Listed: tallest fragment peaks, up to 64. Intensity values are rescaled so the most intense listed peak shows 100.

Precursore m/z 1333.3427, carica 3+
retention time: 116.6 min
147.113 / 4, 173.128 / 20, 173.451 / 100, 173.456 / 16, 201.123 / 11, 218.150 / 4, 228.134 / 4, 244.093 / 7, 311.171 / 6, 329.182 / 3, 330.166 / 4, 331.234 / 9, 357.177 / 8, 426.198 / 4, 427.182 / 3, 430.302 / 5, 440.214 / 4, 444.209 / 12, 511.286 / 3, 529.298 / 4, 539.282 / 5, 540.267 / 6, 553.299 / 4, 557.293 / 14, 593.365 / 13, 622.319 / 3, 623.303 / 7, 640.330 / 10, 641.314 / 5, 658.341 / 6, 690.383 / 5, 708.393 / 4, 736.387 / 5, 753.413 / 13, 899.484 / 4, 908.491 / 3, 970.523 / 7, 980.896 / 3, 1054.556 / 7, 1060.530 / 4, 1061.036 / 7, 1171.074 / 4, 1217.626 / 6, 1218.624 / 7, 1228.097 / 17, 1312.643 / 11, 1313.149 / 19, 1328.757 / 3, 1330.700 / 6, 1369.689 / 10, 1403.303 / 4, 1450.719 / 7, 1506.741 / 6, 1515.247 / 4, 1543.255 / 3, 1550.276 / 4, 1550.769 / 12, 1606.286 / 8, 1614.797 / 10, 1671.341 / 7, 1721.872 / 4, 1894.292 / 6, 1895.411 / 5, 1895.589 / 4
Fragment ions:
147.113 y1 +K
218.150 y2 +A
331.234 y3 +L
430.302 y4 +V
593.365 y5 +Y
708.393 y6 +D
1054.556 y9 +FQA
1217.626 y10 +Y
1330.700 y11 +L
1060.530 y19++
1312.643 y24++
1450.719 y26++ +YL
1550.276 y28++ +AQ
201.123 b2 +SI
330.166 b3 +E
444.209 b4 +N
557.293 b5 +L
658.341 b6 +T
899.484 b8 +LQ
970.523 b9 +A
690.383 y6-H2O
426.198 b4-H2O
427.182 b4-NH3
539.282 b5-H2O
540.267 b5-NH3
640.330 b6-H2O
641.314 b6-NH3
753.413 b7-H2O
173.128 a2
529.298 a5
228.134 NL internal
244.093 EN internal
311.171 NLT-H2O internal
329.182 NLT internal
357.177 IEN internal
1061.036 y19++ 13C
1218.624 y10 13C
1313.149 y24++ 13C
1550.769 y28++ 13C
Best hit: SIENLTLQAQYLGINGYTSGSDKDVLYFQADYVLAK (confidence 0.99)
Share of listed intensity explained: 54%
Cleavages seen: 19 of 35
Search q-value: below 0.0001
Protein: Porin (SMUL_3013, A0AA86DZD5)
Location: 205-240
Measured neutral mass: 3997.006 Da

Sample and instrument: Species in the dataset: Sulfurospirillum multivorans and Sulfurospirillum cavolei NBRC 109482. Proteomics of Sulfurospirillum multivorans and Sulfurospirillum cavolei to study fermentative hydrogen production. Cells were grown on pyruvate alone (fermentation) or pyruvate with fumarate as electron acceptor (respiration), and their proteomes were compared to identify the hydrogenase and enzymes involved in fermentation. Experimental condition: material: cells; extract: crude extract, short SDS gel cleanup. The peptides result from digestion with trypsin. Instrument: Orbitrap Fusion (fragmentation by HCD).